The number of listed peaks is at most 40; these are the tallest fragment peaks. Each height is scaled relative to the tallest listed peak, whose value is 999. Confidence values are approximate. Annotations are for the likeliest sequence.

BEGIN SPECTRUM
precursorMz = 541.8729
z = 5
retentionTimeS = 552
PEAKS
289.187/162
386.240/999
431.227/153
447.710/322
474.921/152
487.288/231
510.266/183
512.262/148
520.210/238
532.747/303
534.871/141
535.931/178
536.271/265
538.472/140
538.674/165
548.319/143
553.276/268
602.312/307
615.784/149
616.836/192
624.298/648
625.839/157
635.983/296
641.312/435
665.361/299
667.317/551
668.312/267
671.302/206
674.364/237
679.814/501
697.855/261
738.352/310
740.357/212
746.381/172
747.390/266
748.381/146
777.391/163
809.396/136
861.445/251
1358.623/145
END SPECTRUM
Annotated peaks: y3+ +AAK at 289.187 | y4+ +P at 386.240 | y5+ +T at 487.288 | y6+ +D at 602.312 | y13++ at 625.839 | y14++ +P at 674.364 | b12++ at 615.784 | b13+ +Q at 1358.623 | b13++ at 679.814 | b19+++ at 635.983 | b22+++ +PTD at 740.357 | y13-H2O++ at 616.836 | y14-H2O++ at 665.361 | b13-NH3++ at 671.302 | p-NH3^5 at 538.472 | PPPKGA internal at 548.319 | p-NH3^5 isotope at 538.674
Candidate: SDNDTKKPTGDAQPPPKGAPTDTPAAK
Est. probability: 90%
PTMs: none; Chemical formula: C114H185N33O43; Mass error: -0.8 ppm; Matched intensity: 43%; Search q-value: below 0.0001
Probably co-isolated: AGTITKDQAANSQYR, 3+, precursor 541.94. Ions: y4+ at 553.276 | y5+ at 667.317 | y6+ at 738.352 | y7+ at 809.396

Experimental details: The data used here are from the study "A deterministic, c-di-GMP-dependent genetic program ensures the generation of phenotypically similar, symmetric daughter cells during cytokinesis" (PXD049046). Species of origin: Myxococcus xanthus. Conditions of this sample: material: cells; treatment: biotin 100 µM and cephalexin 35 µg/ml; time: 4 h; medium: 1% CTT liquid medium; extract: streptavidin enrichment of biotinylated proteins, on-bead tryptic digest. Protease: trypsin. Spectra from Orbitrap Exploris 480, fragmentation method HCD.